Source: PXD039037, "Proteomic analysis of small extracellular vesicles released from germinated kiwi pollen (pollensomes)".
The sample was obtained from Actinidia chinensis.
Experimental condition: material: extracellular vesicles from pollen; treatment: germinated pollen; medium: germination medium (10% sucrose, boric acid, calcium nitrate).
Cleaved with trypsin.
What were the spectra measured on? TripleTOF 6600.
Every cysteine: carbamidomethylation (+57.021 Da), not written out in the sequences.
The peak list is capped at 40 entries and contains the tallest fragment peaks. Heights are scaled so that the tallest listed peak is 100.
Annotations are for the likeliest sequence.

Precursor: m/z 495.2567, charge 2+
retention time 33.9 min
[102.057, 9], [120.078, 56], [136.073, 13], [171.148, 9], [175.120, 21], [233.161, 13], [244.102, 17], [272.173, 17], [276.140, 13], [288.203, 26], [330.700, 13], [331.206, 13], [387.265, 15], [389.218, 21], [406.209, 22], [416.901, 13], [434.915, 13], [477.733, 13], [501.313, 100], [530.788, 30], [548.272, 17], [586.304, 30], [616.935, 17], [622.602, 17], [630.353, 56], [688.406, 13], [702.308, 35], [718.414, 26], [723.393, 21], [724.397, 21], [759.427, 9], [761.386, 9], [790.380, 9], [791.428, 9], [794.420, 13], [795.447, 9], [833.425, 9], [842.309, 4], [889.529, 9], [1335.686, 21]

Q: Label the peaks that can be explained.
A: 175.120 y(1) +R, 288.203 y(2) +L, 387.265 y(3) +V, 501.313 y(4) +N, 630.353 y(5) +E, 389.218 y(6) 2+ +F, 702.308 b(6), 759.427 y(6)-H2O, 120.078 imm. F

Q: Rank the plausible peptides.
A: (pyro)-QTFENVLR
Posterior probability: 99%

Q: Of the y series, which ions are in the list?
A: y1, y2, y3, y4, y5 and y6.